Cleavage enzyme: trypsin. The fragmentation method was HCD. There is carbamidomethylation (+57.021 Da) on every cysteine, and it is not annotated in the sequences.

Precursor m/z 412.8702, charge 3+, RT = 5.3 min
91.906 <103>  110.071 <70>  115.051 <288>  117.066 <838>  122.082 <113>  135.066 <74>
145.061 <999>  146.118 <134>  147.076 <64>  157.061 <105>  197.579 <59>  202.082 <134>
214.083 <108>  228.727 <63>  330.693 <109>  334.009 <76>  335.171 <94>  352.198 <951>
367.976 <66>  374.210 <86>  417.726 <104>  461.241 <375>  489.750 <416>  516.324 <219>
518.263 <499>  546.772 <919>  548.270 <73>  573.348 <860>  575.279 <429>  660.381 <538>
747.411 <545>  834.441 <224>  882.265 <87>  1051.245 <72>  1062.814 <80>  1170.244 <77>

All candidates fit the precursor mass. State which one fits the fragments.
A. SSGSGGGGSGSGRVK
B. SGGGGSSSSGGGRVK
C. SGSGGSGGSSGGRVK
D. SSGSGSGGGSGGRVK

The answer is B.

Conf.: 99%
Matched peaks: 145.06 [b2], 546.77 [y13++], 573.35 [y6], 117.07 [a2], 747.41 [y8], 660.38 [y7], 518.26 [y12++], 575.28 [y14++], 489.75 [y11++], 461.24 [y10++], 115.05 [internal GG], 834.44 [y9], 516.32 [y5], 202.08 [b3], 330.69 [y7++], 417.73 [y9++], 374.21 [y8++]